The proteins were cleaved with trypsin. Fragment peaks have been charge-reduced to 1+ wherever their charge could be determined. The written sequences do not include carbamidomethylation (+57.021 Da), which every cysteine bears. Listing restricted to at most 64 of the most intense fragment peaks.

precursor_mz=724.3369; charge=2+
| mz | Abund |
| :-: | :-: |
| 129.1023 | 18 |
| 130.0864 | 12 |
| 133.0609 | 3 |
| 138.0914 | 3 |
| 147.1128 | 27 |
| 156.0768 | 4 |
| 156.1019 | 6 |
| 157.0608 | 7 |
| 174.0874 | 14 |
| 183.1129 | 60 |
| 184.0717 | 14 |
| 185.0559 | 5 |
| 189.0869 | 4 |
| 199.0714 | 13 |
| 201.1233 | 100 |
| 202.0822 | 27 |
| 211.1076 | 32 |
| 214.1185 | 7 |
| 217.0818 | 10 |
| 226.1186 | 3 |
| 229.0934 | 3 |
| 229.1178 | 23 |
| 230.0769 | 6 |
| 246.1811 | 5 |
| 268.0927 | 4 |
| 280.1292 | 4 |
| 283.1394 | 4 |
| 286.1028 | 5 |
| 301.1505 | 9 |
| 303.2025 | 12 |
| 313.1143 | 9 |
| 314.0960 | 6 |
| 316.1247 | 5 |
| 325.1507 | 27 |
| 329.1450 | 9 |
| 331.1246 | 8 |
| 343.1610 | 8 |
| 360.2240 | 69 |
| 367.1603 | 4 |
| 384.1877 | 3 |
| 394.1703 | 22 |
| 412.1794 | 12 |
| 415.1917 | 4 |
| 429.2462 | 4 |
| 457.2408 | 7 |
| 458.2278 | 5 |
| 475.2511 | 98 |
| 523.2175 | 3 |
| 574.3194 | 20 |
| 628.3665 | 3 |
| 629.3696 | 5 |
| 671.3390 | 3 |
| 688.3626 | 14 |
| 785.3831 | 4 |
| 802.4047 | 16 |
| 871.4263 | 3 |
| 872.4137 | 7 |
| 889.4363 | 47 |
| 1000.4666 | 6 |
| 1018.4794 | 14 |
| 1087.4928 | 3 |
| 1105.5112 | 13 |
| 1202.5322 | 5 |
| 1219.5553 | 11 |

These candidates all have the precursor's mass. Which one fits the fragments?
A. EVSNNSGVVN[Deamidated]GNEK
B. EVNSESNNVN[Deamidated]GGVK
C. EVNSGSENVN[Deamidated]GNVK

B, i.e. EVNSESNNVN[Deamidated]GGVK. Number of matched b and y ions: 4 for A, 14 for B and 8 for C.

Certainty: 0.99
Ions assigned:
  201.1233 a2
  475.2511 y5
  360.2240 y4
  889.4363 y9
  211.1076 b2-18
  202.0822 internal-NS
  147.1128 y1
  325.1507 b3-18
  229.1178 b2
  574.3194 y6
  129.1023 y1-18
  802.4047 y8
  184.0717 internal-NS-18
  1018.4794 y10
  688.3626 y7
  174.0874 internal-NS-28
  1105.5112 y11
  199.0714 internal-SE-18
  130.0864 y1-17
  303.2025 y3
  412.1794 b4-18
  1219.5553 y12
  217.0818 internal-SE
  301.1505 internal-VNS
  329.1450 internal-NVN[Deamidated]
  313.1143 internal-NSE-18
  331.1246 internal-NSE
  343.1610 b3
  872.4137 y9-17
  214.1185 internal-VN
  1000.4666 y10-18
  230.0769 internal-N[Deamidated]GG
  1202.5322 y12-17
  246.1811 y2
  458.2278 y5-17
  316.1247 internal-SNN
  189.0869 internal-SE-28
  415.1917 internal-SNNV
  785.3831 y8-17
  283.1394 internal-VNS-18
  1087.4928 y11-18
  229.0934 internal-NN
  671.3390 y7-17
  871.4263 y9-18